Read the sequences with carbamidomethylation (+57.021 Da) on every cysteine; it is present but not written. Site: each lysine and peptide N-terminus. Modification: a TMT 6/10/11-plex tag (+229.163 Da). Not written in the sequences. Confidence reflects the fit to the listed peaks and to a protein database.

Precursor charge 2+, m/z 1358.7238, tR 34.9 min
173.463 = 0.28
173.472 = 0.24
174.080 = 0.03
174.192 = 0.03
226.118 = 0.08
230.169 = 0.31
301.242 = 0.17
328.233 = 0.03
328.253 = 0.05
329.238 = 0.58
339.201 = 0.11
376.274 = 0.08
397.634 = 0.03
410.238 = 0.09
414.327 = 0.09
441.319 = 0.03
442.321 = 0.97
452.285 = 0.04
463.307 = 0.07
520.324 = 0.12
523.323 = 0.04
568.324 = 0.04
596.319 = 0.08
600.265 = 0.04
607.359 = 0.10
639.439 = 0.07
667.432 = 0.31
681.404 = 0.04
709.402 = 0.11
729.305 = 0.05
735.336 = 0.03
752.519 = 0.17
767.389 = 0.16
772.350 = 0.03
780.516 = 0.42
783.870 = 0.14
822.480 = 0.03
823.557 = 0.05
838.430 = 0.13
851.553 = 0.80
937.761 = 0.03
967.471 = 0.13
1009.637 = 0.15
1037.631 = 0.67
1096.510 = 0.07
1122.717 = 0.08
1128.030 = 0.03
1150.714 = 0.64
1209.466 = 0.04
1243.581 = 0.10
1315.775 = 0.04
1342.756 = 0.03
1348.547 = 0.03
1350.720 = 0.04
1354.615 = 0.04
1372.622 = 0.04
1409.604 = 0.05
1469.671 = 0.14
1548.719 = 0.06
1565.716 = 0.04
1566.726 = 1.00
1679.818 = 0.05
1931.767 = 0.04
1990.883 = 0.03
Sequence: VLPQLAWLPPEFEEACSGSK 99%
Chemical formula: C119[13C]8H196N26[15N]2O35S; Error: -0.6 ppm; Cleavages seen: 18 of 19
Explained peaks:
173.463 = 0.28 = n/a
173.472 = 0.24 = n/a
174.080 = 0.03 = n/a
174.192 = 0.03 = n/a
226.118 = 0.08 = PQ internal
230.169 = 0.31 = intact tag
301.242 = 0.17 = a1
328.233 = 0.03 = n/a
328.253 = 0.05 = n/a
329.238 = 0.58 = b1
339.201 = 0.11 = LPQ internal
376.274 = 0.08 = y1
397.634 = 0.03 = n/a
410.238 = 0.09 = PQLA internal
414.327 = 0.09 = a2
441.319 = 0.03 = n/a
442.321 = 0.97 = b2
452.285 = 0.04 = LPQL internal
463.307 = 0.07 = y2
520.324 = 0.12 = y3
523.323 = 0.04 = n/a
568.324 = 0.04 = n/a
596.319 = 0.08 = PQLAW internal
600.265 = 0.04 = PPEFE internal
607.359 = 0.10 = y4
639.439 = 0.07 = a4
667.432 = 0.31 = b4
681.404 = 0.04 = n/a
709.402 = 0.11 = PQLAWL internal
729.305 = 0.05 = PPEFEE internal
735.336 = 0.03 = y11^2+
752.519 = 0.17 = a5
767.389 = 0.16 = y5
772.350 = 0.03 = n/a
780.516 = 0.42 = b5
783.870 = 0.14 = y12^2+
822.480 = 0.03 = n/a
823.557 = 0.05 = a6
838.430 = 0.13 = y6
851.553 = 0.80 = b6
937.761 = 0.03 = n/a
967.471 = 0.13 = y7
1009.637 = 0.15 = a7
1037.631 = 0.67 = b7
1096.510 = 0.07 = y8
1122.717 = 0.08 = a8
1128.030 = 0.03 = n/a
1150.714 = 0.64 = b8
1209.466 = 0.04 = n/a
1243.581 = 0.10 = y9
1315.775 = 0.04 = n/a
1342.756 = 0.03 = n/a
1348.547 = 0.03 = n/a
1350.720 = 0.04 = n/a
1354.615 = 0.04 = y10-18
1372.622 = 0.04 = y10
1409.604 = 0.05 = n/a
1469.671 = 0.14 = y11
1548.719 = 0.06 = y12-18
1565.716 = 0.04 = n/a
1566.726 = 1.00 = y12
1679.818 = 0.05 = y13
1931.767 = 0.04 = n/a
1990.883 = 0.03 = n/a

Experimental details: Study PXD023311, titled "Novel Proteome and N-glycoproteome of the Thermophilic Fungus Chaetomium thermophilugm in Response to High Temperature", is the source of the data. The sample analysed here came from Thermochaetoides thermophila. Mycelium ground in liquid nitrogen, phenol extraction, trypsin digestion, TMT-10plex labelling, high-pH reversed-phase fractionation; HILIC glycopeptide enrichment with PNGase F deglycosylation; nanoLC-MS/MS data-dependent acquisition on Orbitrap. Recorded for this sample: strain: CGMCC 3.17990; material: mycelium; medium: CCM medium; time: 3 days growth; temperature: 30, 50 and 55 °C mixed in one TMT set; fraction: 7. Proteolytic enzyme: trypsin. Instrument = Q Exactive Plus; fragmentation = HCD.